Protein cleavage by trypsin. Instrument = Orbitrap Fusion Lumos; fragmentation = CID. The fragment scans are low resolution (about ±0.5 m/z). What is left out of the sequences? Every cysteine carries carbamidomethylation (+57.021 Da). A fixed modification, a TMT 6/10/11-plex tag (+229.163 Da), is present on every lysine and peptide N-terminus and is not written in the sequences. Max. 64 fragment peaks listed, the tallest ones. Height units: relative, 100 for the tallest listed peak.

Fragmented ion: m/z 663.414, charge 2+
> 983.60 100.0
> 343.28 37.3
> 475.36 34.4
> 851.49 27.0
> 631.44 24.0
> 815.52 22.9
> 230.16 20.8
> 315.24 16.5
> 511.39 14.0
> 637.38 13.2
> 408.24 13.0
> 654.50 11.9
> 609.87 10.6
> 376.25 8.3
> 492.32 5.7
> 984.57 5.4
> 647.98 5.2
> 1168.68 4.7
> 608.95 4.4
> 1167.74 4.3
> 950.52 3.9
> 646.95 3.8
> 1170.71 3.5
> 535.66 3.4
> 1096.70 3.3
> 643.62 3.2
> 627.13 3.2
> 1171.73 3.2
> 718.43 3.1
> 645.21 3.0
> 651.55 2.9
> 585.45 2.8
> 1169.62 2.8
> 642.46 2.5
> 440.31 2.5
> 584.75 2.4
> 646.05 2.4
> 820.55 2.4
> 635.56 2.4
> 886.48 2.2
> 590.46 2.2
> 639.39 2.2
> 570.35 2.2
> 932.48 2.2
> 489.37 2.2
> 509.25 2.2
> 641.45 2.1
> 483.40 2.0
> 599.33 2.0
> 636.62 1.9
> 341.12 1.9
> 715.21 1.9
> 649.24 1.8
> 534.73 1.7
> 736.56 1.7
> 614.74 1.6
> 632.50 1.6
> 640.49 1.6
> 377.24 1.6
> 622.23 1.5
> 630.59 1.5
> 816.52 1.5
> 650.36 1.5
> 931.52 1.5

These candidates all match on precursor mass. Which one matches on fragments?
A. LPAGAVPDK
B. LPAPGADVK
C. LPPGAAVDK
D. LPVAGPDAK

LPAPGADVK, option B. Matched b and y ions per candidate: 11 for A, 15 for B, 9 for C and 7 for D.

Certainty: 0.99
Fragment assignments: 315.24 = a1+, 343.28 = b1+, 376.25 = y1+, 377.24 = y1+ iso1, 408.24 = y6++, 440.31 = b2+, 475.36 = y2+, 483.40 = a3+, 492.32 = y8++, 511.39 = b3+, 637.38 = a5+, 654.50 = parent-H2O++, 736.56 = b6+, 815.52 = y6+, 816.52 = y6+ iso1, 851.49 = b7+, 886.48 = y7+, 932.48 = b8-H2O+, 950.52 = b8+, 983.60 = y8+, 984.57 = y8+ iso1